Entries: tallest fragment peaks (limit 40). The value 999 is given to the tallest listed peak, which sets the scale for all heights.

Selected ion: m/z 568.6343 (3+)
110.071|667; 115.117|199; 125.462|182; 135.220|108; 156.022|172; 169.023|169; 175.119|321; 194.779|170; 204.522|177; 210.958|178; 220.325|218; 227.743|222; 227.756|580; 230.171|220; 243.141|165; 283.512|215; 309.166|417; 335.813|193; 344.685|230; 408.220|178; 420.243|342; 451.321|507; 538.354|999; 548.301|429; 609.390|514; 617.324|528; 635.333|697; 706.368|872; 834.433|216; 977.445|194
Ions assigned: 451.321 (y1 +K[+304.2071]); 538.354 (y2 +S); 609.390 (y3 +A); 420.243 (b1 +[+304.2071]-D); 548.301 (b2 +Q); 635.333 (b3 +S); 706.368 (b4 +A); 834.433 (b5 +Q); 617.324 (b3-H2O)
ID: [+304.2071]-DQSAQC[+57.0215]TASK[+304.2071]
Est. probability: 0.99
Could also be: nothing close
PTMs: a TMTpro tag on the N-terminus, carbamidomethylation on C6 and a TMTpro tag on K10; Theoretical neutral mass: 1702.8805 Da; Mass error: +0.3 ppm; Backbone bonds with an ion: 8 of 9; Order taken from the database: C6-T7

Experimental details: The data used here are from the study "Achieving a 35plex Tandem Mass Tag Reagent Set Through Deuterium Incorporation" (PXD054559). Species sampled: Homo sapiens. Sample conditions: material: cells. Enzyme: trypsin. Fragmented using HCD.